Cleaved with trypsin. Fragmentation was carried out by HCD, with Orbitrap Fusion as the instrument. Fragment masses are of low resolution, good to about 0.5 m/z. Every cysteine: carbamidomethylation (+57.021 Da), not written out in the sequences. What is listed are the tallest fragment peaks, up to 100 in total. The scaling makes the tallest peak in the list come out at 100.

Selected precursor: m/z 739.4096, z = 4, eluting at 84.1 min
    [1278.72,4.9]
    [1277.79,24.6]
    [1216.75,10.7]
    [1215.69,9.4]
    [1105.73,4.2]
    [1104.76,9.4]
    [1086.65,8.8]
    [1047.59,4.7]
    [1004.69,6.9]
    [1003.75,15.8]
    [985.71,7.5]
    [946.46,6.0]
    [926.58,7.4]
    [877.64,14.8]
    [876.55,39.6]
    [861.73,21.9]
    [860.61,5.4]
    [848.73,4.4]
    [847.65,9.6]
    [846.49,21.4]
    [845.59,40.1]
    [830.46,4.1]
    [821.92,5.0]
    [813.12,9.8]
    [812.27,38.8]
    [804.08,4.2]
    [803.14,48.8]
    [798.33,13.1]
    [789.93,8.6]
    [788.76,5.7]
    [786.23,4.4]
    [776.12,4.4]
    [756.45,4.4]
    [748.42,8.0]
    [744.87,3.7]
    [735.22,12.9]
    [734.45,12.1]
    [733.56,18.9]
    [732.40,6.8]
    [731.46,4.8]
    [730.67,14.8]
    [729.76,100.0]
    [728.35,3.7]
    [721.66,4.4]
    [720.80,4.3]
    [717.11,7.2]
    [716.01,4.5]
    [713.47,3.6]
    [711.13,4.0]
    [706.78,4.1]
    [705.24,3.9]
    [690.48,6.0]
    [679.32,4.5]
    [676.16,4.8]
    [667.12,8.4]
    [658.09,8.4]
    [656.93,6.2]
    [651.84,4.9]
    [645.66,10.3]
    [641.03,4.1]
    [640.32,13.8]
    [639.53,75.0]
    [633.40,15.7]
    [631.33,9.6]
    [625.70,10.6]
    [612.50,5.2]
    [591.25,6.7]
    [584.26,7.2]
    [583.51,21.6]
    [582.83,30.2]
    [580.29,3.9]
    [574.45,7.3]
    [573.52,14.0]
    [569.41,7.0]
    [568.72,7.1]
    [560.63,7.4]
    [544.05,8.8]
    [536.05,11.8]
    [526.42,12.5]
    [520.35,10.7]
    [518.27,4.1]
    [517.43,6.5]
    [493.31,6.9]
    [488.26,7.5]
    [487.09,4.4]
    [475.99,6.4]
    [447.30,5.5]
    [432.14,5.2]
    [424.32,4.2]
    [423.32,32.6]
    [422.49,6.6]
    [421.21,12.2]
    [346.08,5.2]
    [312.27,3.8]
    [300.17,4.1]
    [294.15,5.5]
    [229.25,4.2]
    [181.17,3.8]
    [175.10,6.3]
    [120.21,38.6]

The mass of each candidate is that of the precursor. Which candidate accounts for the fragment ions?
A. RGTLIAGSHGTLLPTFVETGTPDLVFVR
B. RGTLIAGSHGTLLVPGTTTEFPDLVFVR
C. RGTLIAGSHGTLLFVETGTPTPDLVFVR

The peptide is RGTLIAGSHGTLLPTFVETGTPDLVFVR (A). Matched b and y ions per candidate: 24 for A, 18 for B and 22 for C.

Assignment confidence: 0.99
Ion assignments:
* 120.21 = immonium F
* 175.10 = y1
* 421.21 = y3
* 423.32 = y7²⁺
* 520.35 = y4
* 526.42 = b11²⁺
* 582.83 = b12²⁺
* 612.50 = b6
* 633.40 = y5
* 639.53 = b13²⁺
* 667.12 = y12²⁺
* 729.76 = b15-H2O²⁺
* 735.22 = prec-H2O⁴⁺
* 748.42 = y6
* 756.45 = b8
* 803.14 = b16-H2O²⁺
* 812.27 = b16²⁺
* 845.59 = y7
* 846.49 = y7+i
* 861.73 = b17²⁺
* 876.55 = b9-NH3
* 877.64 = b9-NH3+i
* 946.46 = y8
* 1003.75 = y9
* 1004.69 = y9+i
* 1086.65 = y10-H2O
* 1104.76 = y10
* 1105.73 = y10+i
* 1215.69 = y11-H2O
* 1216.75 = y11-NH3
* 1277.79 = b13
* 1278.72 = b13+i